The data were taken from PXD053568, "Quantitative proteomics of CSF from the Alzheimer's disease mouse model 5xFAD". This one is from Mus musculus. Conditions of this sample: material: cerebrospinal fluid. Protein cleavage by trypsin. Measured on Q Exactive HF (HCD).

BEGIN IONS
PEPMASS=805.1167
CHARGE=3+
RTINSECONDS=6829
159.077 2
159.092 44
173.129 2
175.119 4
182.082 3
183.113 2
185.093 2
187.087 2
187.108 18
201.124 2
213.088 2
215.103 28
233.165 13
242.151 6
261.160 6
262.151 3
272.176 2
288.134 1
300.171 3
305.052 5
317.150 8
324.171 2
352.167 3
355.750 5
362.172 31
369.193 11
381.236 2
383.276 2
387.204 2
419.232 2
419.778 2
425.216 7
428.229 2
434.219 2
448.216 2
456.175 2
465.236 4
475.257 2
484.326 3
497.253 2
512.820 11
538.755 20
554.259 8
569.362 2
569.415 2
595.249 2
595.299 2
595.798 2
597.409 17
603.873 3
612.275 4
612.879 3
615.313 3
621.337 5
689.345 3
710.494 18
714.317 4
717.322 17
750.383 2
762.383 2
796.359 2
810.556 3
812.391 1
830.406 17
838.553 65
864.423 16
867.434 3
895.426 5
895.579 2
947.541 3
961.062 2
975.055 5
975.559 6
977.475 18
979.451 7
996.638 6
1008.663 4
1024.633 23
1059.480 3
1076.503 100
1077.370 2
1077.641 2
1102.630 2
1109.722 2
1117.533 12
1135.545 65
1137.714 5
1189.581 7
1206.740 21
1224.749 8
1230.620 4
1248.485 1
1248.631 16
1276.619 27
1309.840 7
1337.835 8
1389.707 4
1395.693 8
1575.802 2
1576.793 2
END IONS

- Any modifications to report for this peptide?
  No, there is none to report.

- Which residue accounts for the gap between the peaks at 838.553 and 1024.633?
  A difference of 186.080 is observed; it matches tryptophan (W), residue mass 186.079.

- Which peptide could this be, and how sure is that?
  RILTILQWLSLPDNERPSVY - near certain

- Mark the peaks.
  imm. W (159.092), internal LS-28 (173.129), y1 (182.082), internal LS-18 (183.113), internal PS (185.093), internal SV (187.108), internal LS (201.124), internal PD (213.088), internal LQ (242.151), internal WL-28 (272.176), internal WL (300.171), b6^2 (355.750), internal WLS-18 (369.193), b3 (383.276), internal WLS (387.204), b7^2 (419.778), internal LQW (428.229), internal PDNE (456.175), y4 (465.236), b4 (484.326), b8^2 (512.820), y9^2 (538.755), b9^2 (569.362), a5 (569.415), y10^2 (595.299), y10^2 13C (595.798), b5 (597.409), b10-18^2 (603.873), internal PDNER (612.275), b10^2 (612.879), y5 (621.337), b6 (710.494), y6 (750.383), a7 (810.556), b7 (838.553), y7 (864.423), b16^2 (975.055), b16^2 13C (975.559), y8 (979.451), a8 (996.638), b8 (1024.633), y9-17 (1059.480), y9 (1076.503), a9 (1109.722), b9 (1137.714), y10 (1189.581), b10-18 (1206.740), b10 (1224.749), y11 (1276.619), a11 (1309.840), b11 (1337.835), y12 (1389.707)

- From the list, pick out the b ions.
  b3, b4, b5, b6, b7, b8, b9, b10, b11 and b16.